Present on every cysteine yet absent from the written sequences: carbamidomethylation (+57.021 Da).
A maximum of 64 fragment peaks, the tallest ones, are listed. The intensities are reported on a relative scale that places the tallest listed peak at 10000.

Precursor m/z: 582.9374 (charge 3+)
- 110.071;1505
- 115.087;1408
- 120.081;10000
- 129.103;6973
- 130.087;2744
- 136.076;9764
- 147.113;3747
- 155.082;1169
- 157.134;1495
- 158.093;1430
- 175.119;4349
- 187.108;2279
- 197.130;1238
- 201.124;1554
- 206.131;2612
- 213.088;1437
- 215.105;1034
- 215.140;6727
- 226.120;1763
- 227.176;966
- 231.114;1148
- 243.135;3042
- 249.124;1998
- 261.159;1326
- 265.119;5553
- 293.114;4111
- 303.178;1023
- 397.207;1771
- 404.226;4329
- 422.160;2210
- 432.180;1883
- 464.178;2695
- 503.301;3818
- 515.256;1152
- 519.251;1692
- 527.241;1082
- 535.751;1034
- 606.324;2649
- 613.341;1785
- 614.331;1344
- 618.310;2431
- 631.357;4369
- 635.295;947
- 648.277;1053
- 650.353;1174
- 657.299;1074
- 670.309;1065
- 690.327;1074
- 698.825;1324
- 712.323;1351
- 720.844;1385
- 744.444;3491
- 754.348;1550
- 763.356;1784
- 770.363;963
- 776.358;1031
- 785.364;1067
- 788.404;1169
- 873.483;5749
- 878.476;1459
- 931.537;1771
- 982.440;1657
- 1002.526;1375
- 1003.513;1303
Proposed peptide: LEM[+15.9949]SSLPDLTPTFNK with a calcium ion in place of two protons (+37.947 Da); the site is not settled, probability 40%
Neutral mass: 1745.790 Da
Fragment matches:
120.081: immonium F
129.103: y1-H2O
130.087: y1-NH3
147.113: y1
215.140: a2
243.135: b2
261.159: y2
527.241: y9-NH3++
535.751: y9++
606.324: y5
670.309: y12-H2O++

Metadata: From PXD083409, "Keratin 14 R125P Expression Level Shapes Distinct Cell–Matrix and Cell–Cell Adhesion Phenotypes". Sample species: Homo sapiens. The study asks how the expression level of the dominant keratin 14 R125P mutation, which causes epidermolysis bullosa simplex, reshapes the adhesome and matrisome. Integrin adhesion complexes were isolated from isogenic human keratinocyte lines expressing defined ratios of wild-type and mutant K14 and quantified by label-free spectral-count proteomics. Sample details: material: integrin adhesion complexes from keratinocytes; time: 72 h culture; extract: DTBP-crosslinked integrin adhesion complex isolation, in-gel trypsin digestion. The protease here was trypsin. The measurements were made on Q Exactive HF.